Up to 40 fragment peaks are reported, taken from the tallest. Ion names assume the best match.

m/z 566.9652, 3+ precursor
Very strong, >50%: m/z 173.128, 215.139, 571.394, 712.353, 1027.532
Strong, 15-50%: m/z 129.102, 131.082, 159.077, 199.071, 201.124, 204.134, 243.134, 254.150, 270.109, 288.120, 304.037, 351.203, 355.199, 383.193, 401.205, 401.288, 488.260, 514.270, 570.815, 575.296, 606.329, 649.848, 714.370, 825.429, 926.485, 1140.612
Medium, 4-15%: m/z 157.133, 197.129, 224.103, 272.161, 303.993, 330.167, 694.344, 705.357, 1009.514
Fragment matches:
mz,ion
129.102,y(1)-18
131.082,a(2)
159.077,b(2)
173.128,internal SL-28
197.129,internal IT-18
201.124,internal SL
204.134,y(2)
215.139,internal IT
243.134,internal LE
254.150,b(3)-18
270.109,internal ESA-18
272.161,b(3)
288.120,internal ESA
330.167,internal SLE
351.203,y(3)
383.193,b(4)-18
401.205,b(4)
488.260,y(4)
514.270,y(9)^2
570.815,y(10)^2
575.296,y(5)
649.848,y(12)^2
694.344,y(6)-18
705.357,y(13)-18^2
712.353,y(6)
714.370,y(13)^2
825.429,y(7)
926.485,y(8)
1009.514,y(9)-18
1027.532,y(9)
1140.612,y(10)
Possible peptides:
1. ASLESAITTLHSHFGK [99%]
Formula: C75H119N21O24; Theoretical neutral mass: 1697.8737 Da; Error: +0.1 ppm; Explained intensity: 81%; Bonds covered: 12 of 15; Residues the ladder does not order: A1-S2, S5-A6, G15-K16

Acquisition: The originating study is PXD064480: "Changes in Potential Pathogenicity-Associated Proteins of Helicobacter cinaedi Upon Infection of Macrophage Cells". The sample was taken from Helicobacter cinaedi CCUG 18818 = ATCC BAA-847. Experimental condition: strain: ATCC BAA-847. Proteolysis: trypsin. The instrument used was Q Exactive HF.